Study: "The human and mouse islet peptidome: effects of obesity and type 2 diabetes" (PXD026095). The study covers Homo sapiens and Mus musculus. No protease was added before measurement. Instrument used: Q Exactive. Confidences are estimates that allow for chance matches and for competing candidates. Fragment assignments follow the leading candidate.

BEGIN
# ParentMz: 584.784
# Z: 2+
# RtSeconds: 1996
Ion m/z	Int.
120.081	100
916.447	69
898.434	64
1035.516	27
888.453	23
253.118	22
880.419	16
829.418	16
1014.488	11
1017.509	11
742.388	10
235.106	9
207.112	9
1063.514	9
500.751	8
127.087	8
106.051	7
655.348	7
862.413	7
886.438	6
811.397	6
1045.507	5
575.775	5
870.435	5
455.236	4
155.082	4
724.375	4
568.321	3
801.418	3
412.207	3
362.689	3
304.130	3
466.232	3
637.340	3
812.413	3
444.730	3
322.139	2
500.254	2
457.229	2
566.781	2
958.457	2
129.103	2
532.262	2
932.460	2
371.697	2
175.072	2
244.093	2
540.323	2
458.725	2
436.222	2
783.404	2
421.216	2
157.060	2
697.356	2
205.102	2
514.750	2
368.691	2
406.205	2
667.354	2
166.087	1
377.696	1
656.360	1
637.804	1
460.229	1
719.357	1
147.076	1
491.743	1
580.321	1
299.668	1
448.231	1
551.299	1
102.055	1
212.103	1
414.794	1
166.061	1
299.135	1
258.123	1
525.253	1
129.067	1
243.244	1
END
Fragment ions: 106.051 is y1, 120.081 is imm(F), 127.087 is a2, 147.076 is SS-CO internal, 155.082 is b2, 157.060 is SS-H2O internal, 175.072 is SS internal, 212.103 is b3, 235.106 is y2-H2O, 253.118 is y2, 299.135 is b4, 322.139 is y3-H2O, 362.689 is b8-H2O²⁺, 371.697 is b8²⁺, 406.205 is b9-H2O²⁺, 455.236 is b5, 458.725 is b10²⁺, 532.262 is b11²⁺, 540.323 is a6, 551.299 is b6-NH3, 568.321 is b6, 575.775 is precursor-H2O²⁺, 637.340 is b7-H2O, 655.348 is b7, 724.375 is b8-H2O, 742.388 is b8, 801.418 is a9, 811.397 is b9-H2O, 829.418 is b9, 870.435 is y8, 888.453 is a10, 898.434 is b10-H2O, 916.447 is b10, 1014.488 is y10, 1035.516 is a11, 1045.507 is b11-H2O, 1063.514 is b11
Match: GPGSRISSSSFS (99%)
Modified residues: none; Molecular formula: C48H77N15O19; Explained intensity: 79%; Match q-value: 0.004; Protein match: Keratin, type II cytoskeletal 8 (KRT8, P05787); Precursor neutral mass: 1167.553 Da; Residues whose order the peaks leave open: G1-P2